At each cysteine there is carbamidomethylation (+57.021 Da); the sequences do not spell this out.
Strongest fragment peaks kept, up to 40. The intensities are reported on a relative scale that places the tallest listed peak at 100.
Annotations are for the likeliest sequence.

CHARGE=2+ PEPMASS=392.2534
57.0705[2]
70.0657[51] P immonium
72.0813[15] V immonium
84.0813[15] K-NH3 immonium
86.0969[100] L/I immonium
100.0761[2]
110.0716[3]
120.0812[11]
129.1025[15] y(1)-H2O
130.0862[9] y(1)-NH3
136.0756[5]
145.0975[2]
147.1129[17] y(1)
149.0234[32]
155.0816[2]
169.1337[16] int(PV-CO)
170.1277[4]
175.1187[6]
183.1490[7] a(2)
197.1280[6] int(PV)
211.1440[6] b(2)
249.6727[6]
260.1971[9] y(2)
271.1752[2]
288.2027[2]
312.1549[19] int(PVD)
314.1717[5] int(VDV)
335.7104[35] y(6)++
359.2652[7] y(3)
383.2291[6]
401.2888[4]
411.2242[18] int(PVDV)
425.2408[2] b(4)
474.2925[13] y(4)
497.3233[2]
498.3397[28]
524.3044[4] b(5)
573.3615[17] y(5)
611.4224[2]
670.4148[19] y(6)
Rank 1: LPVDVLK - very strong, 98%
Mods: none; Formula: C37H66N8O10; Theoretical neutral mass: 782.4902 Da; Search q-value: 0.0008; Stretches of unproven order: none

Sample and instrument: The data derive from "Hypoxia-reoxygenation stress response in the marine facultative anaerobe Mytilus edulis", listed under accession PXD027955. The sample was obtained from Mytilus edulis. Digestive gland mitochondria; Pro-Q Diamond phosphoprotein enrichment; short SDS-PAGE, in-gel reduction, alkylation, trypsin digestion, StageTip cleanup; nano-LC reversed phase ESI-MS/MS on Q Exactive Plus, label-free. Proteins were subjected to digestion with trypsin.